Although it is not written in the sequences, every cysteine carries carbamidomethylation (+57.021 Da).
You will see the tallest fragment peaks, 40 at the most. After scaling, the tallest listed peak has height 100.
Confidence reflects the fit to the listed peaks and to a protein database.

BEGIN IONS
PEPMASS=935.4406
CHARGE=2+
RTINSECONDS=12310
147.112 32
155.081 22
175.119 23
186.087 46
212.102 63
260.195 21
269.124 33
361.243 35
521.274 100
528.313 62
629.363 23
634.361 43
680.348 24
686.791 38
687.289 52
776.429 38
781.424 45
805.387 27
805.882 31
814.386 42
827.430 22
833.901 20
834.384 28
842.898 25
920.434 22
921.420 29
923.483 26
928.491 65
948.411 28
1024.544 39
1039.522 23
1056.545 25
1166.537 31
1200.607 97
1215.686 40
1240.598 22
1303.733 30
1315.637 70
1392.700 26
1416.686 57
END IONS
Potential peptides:
#1 NAGPNTN(deam)GSQFFICTIK (very strong)
Calculated mass: 1868.8727 Da
Precursor mass error: -3.2 ppm
Protein match: Peptidyl-prolyl cis-trans isomerase F, mitochondrial (PPIF, P30405)
Location: 144-160
Protein's organism: Homo sapiens
Precursor neutral mass: 1868.867 Da
Order not fixed by the main ion series: N1-A2, P4-N5, G8-S9
Peak identities:
y1	147.112
y2	260.195
y3	361.243
y4	521.274
y5	634.361
y6	781.424
y7	928.491
y8	1056.545
y10	1200.607
y11	1315.637
y12	1416.686
y14^2+	814.386
y15^2+	842.898
b2	186.087
y8-NH3	1039.522
y14-H2O^2+	805.387
y14-NH3^2+	805.882
y15-H2O^2+	833.901
y15-NH3^2+	834.384
internal GP	155.081
internal PN	212.102
internal GPN	269.124

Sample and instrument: Taxonomy: Homo sapiens. Conditions of this sample: strain: K562; treatment: none (nuclear proteome); extract: nuclear extract, FASP digest; method: label-free, SAX fractionation; fraction: SAX pH 11. Fragmentation | HCD.